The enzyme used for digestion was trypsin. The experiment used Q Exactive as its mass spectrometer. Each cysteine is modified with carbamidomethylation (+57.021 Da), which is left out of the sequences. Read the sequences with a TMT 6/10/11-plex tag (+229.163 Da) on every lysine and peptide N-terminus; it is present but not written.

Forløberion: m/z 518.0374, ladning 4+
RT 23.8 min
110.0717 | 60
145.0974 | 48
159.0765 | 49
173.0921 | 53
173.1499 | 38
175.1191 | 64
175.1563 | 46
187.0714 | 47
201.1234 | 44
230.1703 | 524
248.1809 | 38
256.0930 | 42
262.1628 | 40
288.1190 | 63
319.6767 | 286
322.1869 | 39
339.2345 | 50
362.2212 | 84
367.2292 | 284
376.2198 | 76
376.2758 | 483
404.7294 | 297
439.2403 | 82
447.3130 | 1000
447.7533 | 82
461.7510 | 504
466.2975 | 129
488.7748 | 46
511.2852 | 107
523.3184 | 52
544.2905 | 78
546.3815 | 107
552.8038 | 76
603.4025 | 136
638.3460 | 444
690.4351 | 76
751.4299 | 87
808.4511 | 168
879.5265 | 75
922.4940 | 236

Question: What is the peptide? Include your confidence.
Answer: HVGDLGNVTADASGVAK
Confidence: 99%
Lower-ranked matches: none

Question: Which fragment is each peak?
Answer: y2 = 447.3130, cleaved tag = 230.1703, b7^2+ = 461.7510, y1 = 376.2758, b4 = 638.3460, b6^2+ = 404.7294, b4^2+ = 319.6767, b1 = 367.2292, b7 = 922.4940, b6 = 808.4511, y4 = 603.4025, b2 = 466.2975, b8^2+ = 511.2852, y3 = 546.3815, b5 = 751.4299, b5^2+ = 376.2198, y5 = 690.4351, b9-H2O^2+ = 552.8038, int. TAD = 288.1190, H immonium = 110.0717, int. TA = 173.0921, b3 = 523.3184, a1 = 339.2345, int. AS = 159.0765, int. TA-CO = 145.0974, int. AD = 187.0714, int. VT = 201.1234, b3^2+ = 262.1628

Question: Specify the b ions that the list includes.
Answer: b1, b2, b3, b4, b5, b6, b7 and b8.

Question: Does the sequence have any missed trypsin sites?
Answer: It has none.